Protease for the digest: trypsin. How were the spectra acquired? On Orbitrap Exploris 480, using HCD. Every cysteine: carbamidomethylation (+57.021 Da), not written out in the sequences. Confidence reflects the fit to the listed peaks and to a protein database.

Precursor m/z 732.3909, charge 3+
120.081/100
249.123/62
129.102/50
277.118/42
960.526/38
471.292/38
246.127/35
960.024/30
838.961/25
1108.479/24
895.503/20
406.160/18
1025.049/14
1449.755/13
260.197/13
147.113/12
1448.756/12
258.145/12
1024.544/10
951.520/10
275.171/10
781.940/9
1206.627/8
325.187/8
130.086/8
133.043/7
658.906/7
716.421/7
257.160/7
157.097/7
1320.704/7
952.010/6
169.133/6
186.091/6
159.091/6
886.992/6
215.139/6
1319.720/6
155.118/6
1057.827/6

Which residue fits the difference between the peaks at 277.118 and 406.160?
Gap: 129.042 | Match: glutamate (E) | Residue mass: 129.043

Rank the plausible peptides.
FEELNMDLFRSTLKPVQK
Conf.: 0.99
Alternative assignments: none close

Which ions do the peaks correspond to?
imm. F at 120.08, y1-H2O at 129.10, y1-NH3 at 130.09, y1 at 147.11, TL internal at 215.14, a2 at 249.12, y2-H2O at 257.16, y2-NH3 at 258.15, y2 at 275.17, b2 at 277.12, PVQ internal at 325.19, b3 at 406.16, y4 at 471.29, y11 2+ at 658.91, y12 2+ at 716.42, y13 2+ at 781.94, y14 2+ at 838.96, y15-NH3 2+ at 886.99, y15 2+ at 895.50, y16 2+ at 960.02, y16 2+ isotope at 960.53, y17 2+ at 1024.54, y17 2+ isotope at 1025.05